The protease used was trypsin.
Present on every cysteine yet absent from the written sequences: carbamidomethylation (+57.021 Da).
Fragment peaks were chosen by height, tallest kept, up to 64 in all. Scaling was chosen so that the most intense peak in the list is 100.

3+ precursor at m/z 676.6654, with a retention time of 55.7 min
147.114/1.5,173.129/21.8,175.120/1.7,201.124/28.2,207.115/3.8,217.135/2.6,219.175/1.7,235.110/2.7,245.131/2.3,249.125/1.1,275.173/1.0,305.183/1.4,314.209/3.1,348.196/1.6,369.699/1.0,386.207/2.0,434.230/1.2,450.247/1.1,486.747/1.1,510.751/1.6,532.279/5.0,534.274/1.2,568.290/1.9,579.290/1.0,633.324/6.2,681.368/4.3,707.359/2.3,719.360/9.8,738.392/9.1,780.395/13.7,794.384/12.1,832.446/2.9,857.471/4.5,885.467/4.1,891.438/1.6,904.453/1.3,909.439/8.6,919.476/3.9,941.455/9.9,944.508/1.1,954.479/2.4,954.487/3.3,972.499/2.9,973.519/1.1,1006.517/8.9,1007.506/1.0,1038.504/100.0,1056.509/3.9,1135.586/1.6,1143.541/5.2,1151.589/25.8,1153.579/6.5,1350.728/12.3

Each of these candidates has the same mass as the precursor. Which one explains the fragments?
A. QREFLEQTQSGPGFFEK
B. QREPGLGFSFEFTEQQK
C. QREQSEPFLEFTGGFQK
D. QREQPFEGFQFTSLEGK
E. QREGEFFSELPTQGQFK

Answer: B
b and y ions matched to peaks: 2 for A, 16 for B, 3 for C, 2 for D and 2 for E.

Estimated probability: 99%
Ion assignments: 1038.50: y8-H2O, 780.40: y6, 941.46: b16^2, 738.39: b7, 909.44: y7, 633.32: y5, 1143.54: y9, 532.28: y4, 857.47: a8, 681.37: b6, 885.47: b8, 1056.51: y8, 207.12: int(FS-CO), 972.50: b9, 235.11: int(FS), 954.48: b9-H2O, 386.21: y3-NH3, 568.29: b5, 891.44: y7-H2O, 147.11: y1, 434.23: b8-H2O^2, 944.51: a9, 249.13: int(FT), 486.75: b9^2, 369.70: b7^2, 275.17: y2
Apparently also in the isolation window: TVLPFSQEFQR/2 at m/z 676.35, with 175.12: y1, 201.12: b2, 314.21: b3, 450.25: y3, 579.29: y4, 794.38: y6, 1151.59: y9